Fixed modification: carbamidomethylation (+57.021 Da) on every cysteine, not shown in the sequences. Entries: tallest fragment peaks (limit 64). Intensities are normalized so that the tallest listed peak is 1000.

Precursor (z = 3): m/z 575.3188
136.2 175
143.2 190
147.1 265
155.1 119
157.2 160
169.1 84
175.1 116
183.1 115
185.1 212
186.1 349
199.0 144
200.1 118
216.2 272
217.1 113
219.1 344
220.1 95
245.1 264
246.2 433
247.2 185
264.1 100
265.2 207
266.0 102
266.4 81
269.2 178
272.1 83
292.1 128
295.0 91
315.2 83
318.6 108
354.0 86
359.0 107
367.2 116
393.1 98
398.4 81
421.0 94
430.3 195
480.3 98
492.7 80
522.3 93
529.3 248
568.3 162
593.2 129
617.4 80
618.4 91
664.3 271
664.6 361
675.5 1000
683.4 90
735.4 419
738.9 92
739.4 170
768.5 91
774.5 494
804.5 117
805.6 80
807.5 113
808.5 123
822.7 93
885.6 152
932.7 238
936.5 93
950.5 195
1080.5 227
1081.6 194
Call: AIVHTAAASQVGQMLVK (secure, 99%)
Elemental formula: C75H130N22O22S
Calculated monoisotopic mass: 1722.9451 Da
Precursor mass error: -6.1 ppm
Intensity explained: 31%
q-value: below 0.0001
From protein: Enoyl reductase (ER) domain-containing protein (AB1Y20_017177, A0AB34ICU7)
Location: 155-171
Species: Prymnesium parvum
Fragment ions:
y1: 147.1
y2: 246.2
y5: 618.4
y6: 675.5
y7: 774.5
b2: 185.1
b5: 522.3
b8: 735.4
b10: 950.5
b13++: 617.4
b14++: 683.4
a2: 157.2

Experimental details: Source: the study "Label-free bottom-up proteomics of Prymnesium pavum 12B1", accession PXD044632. Organism: Prymnesium parvum. The proteins had been digested by trypsin. Acquisition: HCD on Orbitrap Fusion. Expect fragment mass errors of up to 0.5 m/z.